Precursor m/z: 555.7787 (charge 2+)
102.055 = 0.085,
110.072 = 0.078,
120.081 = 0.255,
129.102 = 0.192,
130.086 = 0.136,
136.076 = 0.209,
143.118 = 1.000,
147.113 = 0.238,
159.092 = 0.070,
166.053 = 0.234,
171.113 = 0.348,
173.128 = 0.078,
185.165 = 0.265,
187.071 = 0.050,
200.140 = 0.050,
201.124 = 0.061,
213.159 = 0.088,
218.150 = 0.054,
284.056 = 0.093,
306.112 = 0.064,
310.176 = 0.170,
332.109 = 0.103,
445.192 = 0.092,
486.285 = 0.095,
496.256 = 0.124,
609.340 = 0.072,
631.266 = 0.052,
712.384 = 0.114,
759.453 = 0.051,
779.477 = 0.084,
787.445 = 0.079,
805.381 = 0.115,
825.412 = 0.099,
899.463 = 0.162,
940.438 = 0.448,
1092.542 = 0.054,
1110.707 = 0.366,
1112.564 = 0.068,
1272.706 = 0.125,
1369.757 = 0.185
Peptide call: AVDSEIWYK - very strong, 99%
Formula: C52H75N11O16
Theoretical neutral mass: 1109.5393 Da
Precursor error: +3.2 ppm
Stretches of unproven order: A1-V2, S4-E5
Explained peaks:
143.118: a2
940.438: y7
171.113: b2
147.113: y1
136.076: Y immonium
129.102: y1-18
310.176: y2
130.086: y1-17
496.256: y3
332.109: int DSE
825.412: y6
445.192: int DSEI
102.055: E immonium
609.340: y4
159.092: W immonium

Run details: The sample under study is from Danio rerio. The sample: material: larval heads. The protein sample was treated with trypsin for digestion. The instrument in this experiment was Q Exactive. Processing: isotope clusters collapsed and converted to charge 1; other peaks left as measured.